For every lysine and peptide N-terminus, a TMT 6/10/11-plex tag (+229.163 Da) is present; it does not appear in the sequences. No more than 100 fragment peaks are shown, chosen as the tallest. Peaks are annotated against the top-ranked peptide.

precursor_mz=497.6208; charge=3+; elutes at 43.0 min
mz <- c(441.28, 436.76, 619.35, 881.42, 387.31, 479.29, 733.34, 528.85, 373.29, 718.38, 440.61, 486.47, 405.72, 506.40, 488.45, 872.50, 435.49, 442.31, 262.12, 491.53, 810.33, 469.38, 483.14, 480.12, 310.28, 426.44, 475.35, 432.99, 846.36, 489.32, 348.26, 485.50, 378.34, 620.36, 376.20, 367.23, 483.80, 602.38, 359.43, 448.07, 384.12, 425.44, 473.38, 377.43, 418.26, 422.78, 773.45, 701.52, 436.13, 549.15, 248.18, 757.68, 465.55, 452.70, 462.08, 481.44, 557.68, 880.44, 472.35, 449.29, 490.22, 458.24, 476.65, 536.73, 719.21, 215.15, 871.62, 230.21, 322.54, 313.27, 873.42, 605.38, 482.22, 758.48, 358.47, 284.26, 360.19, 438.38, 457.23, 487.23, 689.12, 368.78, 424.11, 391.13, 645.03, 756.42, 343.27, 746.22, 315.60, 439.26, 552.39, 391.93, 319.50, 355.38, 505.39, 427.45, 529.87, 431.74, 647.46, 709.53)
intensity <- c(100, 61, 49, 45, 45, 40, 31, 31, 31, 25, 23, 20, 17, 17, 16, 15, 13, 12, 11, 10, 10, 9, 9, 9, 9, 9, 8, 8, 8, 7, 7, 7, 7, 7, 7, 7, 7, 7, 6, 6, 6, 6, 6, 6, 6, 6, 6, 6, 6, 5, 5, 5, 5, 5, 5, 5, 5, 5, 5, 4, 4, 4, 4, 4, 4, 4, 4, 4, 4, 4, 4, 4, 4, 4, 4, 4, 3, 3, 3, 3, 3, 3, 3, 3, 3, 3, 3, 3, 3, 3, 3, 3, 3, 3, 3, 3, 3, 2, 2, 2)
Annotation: 435.49 [y3]; 506.40 [y4]; 619.35 [y5]; 310.28 [y5^2]; 718.38 [y6]; 343.27 [b1]; 773.45 [b4]; 387.31 [b4^2]; 872.50 [b5]; 436.76 [b5^2]; 528.85 [b7^2]; 620.36 [y5 M+1]; 719.21 [y6 M+1]; 873.42 [b5 M+1]
Rank 1: LM(ox)PWVLAM(ox)IR (highly likely, 90%)
Modified residues: oxidation on M2 and oxidation on M8; Molecular formula: C66[13C]4H116N15[15N]O15S2; Monoisotopic mass: 1489.8352 Da; Precursor error: +3.6 ppm; Matched intensity: 29%; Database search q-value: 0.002; Taxon: Homo sapiens; Neutral mass: 1489.841 Da

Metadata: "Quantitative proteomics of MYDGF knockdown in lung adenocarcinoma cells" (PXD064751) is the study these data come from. organism=Homo sapiens. Digest: trypsin. Mass spectrometer Orbitrap Fusion Lumos, fragmentation CID. Low-resolution MS/MS; allow 0.5 m/z on fragment masses.